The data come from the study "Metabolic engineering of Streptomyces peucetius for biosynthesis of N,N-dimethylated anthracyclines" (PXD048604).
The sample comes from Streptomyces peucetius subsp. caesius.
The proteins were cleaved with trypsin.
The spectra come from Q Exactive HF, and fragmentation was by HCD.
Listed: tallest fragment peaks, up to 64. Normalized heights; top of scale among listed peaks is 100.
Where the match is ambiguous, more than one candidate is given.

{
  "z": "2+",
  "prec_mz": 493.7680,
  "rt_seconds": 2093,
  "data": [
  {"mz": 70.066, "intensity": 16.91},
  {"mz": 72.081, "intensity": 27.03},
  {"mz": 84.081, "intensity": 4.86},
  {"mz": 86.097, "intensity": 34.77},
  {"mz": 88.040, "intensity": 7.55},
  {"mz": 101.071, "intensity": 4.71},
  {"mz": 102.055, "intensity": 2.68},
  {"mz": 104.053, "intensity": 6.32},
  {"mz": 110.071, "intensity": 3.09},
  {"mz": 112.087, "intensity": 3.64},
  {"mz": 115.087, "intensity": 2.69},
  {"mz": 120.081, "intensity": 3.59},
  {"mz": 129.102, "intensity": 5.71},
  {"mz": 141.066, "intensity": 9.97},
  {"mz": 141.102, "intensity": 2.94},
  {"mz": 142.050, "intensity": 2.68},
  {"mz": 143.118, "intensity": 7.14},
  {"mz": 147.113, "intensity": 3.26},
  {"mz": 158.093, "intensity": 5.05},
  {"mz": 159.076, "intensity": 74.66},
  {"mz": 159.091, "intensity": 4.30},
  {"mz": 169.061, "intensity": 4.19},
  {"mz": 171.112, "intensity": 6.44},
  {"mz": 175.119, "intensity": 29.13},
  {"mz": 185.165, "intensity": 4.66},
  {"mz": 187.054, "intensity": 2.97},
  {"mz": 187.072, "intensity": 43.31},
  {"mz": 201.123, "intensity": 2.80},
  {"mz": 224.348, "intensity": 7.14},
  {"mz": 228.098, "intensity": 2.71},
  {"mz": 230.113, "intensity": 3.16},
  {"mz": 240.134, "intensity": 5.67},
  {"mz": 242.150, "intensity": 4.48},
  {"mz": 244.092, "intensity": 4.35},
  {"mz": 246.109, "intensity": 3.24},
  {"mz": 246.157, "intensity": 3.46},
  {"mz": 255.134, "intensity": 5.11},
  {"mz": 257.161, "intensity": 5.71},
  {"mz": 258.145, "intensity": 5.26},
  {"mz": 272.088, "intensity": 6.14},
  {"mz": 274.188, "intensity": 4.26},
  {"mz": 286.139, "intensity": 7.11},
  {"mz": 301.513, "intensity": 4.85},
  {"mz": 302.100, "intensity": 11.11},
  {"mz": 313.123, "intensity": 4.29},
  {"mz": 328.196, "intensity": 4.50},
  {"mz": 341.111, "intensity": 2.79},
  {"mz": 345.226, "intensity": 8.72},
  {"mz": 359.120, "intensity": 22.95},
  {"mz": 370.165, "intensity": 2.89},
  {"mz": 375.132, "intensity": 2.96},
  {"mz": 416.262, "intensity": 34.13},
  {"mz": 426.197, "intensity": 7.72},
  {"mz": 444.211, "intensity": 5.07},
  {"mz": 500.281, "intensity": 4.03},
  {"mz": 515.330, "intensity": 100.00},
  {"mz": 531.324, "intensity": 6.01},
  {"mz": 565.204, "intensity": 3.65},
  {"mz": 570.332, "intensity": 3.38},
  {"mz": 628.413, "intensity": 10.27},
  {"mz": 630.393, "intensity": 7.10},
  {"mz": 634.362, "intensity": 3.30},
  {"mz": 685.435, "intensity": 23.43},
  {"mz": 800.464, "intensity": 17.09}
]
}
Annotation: 175.119 y_1; 274.188 y_2; 345.226 y_3; 416.262 y_4; 515.330 y_5; 628.413 y_6; 685.435 y_7; 800.464 y_8; 187.072 b_2; 302.100 b_3; 359.120 b_4; 158.093 y_1-17; 257.161 y_2-17; 328.196 y_3-17; 169.061 b_2-18; 341.111 b_4-18; 88.040 a_1; 159.076 a_2; 143.118 int. GI-28; 171.112 int. GI; 242.150 int. VAA; 244.092 int. ADG; 286.139 int. DGI; 72.081 imm V; 86.097 imm L/I; 112.087 imm R-17
Shortlist:
#1 DADGIVAAVR | confident
Monoisotopic mass: 985.5193 Da
Error: +2.2 ppm
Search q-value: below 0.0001
Observed mass: 985.521 Da
Order taken from the database: D1-A2